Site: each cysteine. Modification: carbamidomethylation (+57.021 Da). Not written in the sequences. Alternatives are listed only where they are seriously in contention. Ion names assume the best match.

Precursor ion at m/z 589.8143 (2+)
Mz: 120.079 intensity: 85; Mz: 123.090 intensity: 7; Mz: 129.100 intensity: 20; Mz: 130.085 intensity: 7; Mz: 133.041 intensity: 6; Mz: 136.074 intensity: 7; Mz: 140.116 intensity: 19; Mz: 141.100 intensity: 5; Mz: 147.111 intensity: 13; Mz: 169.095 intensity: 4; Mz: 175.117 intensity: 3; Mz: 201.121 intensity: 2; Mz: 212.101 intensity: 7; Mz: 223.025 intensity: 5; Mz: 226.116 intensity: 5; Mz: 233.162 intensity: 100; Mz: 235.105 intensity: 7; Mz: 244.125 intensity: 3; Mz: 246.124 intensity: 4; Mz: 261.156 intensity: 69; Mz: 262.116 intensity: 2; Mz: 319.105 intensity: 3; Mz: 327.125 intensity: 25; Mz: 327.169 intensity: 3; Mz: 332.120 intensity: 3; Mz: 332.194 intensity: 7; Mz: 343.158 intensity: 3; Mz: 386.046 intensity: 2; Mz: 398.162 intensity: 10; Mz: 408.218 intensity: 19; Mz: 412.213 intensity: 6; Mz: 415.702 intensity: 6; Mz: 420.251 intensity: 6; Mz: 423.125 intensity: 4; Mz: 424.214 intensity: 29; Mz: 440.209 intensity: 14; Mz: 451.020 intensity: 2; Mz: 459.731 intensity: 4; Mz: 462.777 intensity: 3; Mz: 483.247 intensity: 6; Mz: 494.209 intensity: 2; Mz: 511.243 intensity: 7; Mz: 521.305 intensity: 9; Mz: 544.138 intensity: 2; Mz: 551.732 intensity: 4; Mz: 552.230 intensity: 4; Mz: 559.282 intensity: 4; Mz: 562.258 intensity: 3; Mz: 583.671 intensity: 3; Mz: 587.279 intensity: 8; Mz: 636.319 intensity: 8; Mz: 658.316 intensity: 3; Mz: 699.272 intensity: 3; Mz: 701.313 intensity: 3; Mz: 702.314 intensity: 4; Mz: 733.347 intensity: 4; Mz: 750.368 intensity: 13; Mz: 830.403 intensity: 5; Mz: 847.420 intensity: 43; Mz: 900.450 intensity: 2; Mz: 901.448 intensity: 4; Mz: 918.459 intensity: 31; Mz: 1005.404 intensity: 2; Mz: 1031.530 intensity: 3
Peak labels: {"a2": 233.162, "imm. F": 120.079, "b2": 261.156, "y7": 847.420, "b8": 918.459, "y7^2": 424.214, "int. PND": 327.125, "y1-H2O": 129.100, "y3": 408.218, "int. PNDI": 440.209, "y1": 147.111, "y6": 750.368, "int. APND": 398.162, "y4": 521.305, "int. PNDIF": 587.279, "y1-NH3": 130.085, "b3": 332.194, "int. PN": 212.101, "y7-NH3^2": 415.702, "int. AP-CO": 141.100, "y7-NH3": 830.403, "int. AP": 169.095, "y8^2": 459.731, "y6-NH3": 733.347, "b6": 658.316, "y9": 1031.530, "int. PNDIFN": 701.313, "int. NDI": 343.158, "y2-NH3": 244.125, "b8-H2O": 900.450, "int. FN": 262.116}
Candidates, best first:
#1 FLAPNDIFNK, near certain, 99%
Monoisotopic mass: 1177.6132 Da
Precursor mass error: +0.8 ppm
Intensity explained: 78%
Observed mass: 1177.614 Da

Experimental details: The sample: organism: Nicotiana benthamiana. Protein cleavage by trypsin. For these measurements the instrument was Orbitrap Exploris 480 and fragmentation was done by HCD.